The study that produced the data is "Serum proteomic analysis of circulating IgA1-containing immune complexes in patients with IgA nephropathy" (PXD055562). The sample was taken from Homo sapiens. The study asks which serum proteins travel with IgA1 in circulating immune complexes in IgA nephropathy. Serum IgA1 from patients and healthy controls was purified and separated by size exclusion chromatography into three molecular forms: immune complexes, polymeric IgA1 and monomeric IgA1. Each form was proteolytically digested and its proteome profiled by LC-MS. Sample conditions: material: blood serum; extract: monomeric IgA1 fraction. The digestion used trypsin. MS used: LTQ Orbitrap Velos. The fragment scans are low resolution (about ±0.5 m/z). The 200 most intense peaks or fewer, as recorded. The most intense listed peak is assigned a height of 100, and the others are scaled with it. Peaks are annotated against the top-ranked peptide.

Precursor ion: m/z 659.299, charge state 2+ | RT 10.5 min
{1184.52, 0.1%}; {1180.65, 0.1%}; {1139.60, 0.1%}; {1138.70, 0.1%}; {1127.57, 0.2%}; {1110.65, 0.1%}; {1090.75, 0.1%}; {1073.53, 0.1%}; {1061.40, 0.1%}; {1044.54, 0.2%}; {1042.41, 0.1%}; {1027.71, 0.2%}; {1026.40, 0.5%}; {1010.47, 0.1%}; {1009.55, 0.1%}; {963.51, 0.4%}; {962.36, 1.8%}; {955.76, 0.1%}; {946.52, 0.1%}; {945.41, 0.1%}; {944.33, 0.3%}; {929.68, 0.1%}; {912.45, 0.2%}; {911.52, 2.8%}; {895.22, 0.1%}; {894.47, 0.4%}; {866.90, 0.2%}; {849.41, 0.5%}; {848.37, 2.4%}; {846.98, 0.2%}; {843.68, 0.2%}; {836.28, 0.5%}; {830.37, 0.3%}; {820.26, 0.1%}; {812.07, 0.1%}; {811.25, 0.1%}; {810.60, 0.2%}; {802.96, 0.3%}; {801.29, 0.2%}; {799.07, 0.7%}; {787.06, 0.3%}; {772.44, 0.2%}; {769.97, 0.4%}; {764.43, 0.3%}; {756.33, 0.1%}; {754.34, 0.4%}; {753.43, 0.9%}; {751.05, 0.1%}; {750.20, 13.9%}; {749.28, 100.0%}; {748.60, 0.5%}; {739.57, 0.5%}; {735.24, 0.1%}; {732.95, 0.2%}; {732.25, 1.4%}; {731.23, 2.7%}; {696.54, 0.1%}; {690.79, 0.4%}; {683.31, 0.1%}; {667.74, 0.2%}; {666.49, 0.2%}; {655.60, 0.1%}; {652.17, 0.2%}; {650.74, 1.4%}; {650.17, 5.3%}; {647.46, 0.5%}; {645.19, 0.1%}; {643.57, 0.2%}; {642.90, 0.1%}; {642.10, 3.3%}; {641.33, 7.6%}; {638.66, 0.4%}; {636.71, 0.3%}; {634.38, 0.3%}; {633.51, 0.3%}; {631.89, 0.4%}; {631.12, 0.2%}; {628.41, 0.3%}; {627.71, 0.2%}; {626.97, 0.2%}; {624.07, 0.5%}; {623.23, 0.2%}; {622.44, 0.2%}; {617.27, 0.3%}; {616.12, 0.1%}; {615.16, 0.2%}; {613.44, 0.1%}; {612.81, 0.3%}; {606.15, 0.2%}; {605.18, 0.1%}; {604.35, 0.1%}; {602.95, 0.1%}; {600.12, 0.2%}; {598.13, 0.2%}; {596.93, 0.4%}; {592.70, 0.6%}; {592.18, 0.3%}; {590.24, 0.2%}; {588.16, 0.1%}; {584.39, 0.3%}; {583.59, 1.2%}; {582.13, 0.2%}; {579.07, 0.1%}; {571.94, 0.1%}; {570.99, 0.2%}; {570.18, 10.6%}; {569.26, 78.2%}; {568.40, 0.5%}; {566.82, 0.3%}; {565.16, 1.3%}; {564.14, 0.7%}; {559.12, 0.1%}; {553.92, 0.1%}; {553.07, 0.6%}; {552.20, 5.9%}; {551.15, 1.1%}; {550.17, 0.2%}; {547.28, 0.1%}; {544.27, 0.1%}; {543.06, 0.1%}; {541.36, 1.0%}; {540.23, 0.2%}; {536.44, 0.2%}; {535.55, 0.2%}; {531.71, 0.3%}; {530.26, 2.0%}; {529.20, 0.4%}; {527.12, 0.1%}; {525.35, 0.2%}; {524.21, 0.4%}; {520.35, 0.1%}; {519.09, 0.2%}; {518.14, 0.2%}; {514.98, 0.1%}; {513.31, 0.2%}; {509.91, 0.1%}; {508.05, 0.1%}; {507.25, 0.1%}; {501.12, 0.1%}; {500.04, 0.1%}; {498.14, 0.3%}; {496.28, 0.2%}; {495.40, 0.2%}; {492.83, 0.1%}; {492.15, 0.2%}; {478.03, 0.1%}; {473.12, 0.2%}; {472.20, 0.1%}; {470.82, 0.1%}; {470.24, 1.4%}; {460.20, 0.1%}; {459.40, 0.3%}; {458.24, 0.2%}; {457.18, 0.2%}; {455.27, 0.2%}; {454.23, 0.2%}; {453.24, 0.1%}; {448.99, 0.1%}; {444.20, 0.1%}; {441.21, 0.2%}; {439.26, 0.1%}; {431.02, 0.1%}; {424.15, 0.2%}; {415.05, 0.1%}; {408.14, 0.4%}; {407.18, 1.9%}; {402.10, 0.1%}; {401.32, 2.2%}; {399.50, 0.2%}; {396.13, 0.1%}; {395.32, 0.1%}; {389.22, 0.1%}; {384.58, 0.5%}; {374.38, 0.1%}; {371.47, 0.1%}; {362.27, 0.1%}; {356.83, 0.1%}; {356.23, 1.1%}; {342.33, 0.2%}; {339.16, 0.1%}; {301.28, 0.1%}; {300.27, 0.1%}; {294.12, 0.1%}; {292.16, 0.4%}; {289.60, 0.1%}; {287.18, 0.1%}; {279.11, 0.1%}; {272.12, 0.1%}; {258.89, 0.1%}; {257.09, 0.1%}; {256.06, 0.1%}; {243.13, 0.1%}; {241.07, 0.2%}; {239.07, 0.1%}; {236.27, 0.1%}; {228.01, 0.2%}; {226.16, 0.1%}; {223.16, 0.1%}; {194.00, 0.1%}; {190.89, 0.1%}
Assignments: {"749.28": "y8", "848.37": "y9 +V", "569.26": "b5", "911.52": "b9", "731.23": "y8-18", "552.20": "b5-17", "650.17": "parent-18^2", "553.07": "b5-17 13C", "570.18": "b5 13C", "732.25": "y8-18 13C", "750.20": "y8 13C", "849.41": "y9 13C", "912.45": "b9 13C"}
Top hit: VQQNVPSGTDTGD (very likely, 90%)
Chemical formula: C52H84N16O24 | Share of listed intensity explained: 79% | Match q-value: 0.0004 | Organism: Homo sapiens | Precursor neutral mass: 1316.583 Da | Order not fixed by the main ion series: V1-N4, P6-T9, D10-D13